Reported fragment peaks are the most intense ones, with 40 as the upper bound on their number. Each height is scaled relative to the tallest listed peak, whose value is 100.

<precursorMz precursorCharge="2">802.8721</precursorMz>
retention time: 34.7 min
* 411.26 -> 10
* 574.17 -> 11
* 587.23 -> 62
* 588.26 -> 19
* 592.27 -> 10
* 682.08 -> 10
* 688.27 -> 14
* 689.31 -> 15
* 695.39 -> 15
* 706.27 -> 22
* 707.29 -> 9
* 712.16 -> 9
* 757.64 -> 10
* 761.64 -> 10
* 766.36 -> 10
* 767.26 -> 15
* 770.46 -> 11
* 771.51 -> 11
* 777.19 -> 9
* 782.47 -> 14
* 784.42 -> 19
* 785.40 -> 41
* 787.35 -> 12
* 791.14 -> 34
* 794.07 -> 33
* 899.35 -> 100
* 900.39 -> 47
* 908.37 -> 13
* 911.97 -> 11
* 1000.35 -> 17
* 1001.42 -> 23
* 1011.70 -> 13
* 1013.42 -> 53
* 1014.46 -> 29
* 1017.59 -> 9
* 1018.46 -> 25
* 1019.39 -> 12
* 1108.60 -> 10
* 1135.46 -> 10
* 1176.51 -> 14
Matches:
#1 ELDAYNPNTPEWR [99%]
Formula: C71H101N19O24; Calculated mass: 1603.7267 Da; Share of listed intensity explained: 63%; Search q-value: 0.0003; From protein: VPS10 domain-containing receptor SorCS2 (SORCS2, Q96PQ0); Species: Homo sapiens; Precursor neutral mass: 1603.730 Da
Fragment assignments:
  899.35 y7
  587.23 y4
  1013.42 y8
  900.39 y7 isotope
  794.07 precursor-H2O^2
  1014.46 y8 isotope
  1018.46 b9
  1001.42 b9-NH3
  706.27 b6
  588.26 y4 isotope
  1000.35 b9-H2O
  689.31 b6-NH3
  688.27 y5
  1176.51 y9
  1019.39 b9 isotope
  574.17 b5-H2O
  592.27 b5
  707.29 b6 isotope

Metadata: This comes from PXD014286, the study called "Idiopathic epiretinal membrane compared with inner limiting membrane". Taxon: Homo sapiens. Cleaved with trypsin. Setup: Orbitrap Fusion, CID. Fragment masses are of low resolution, good to about 0.5 m/z.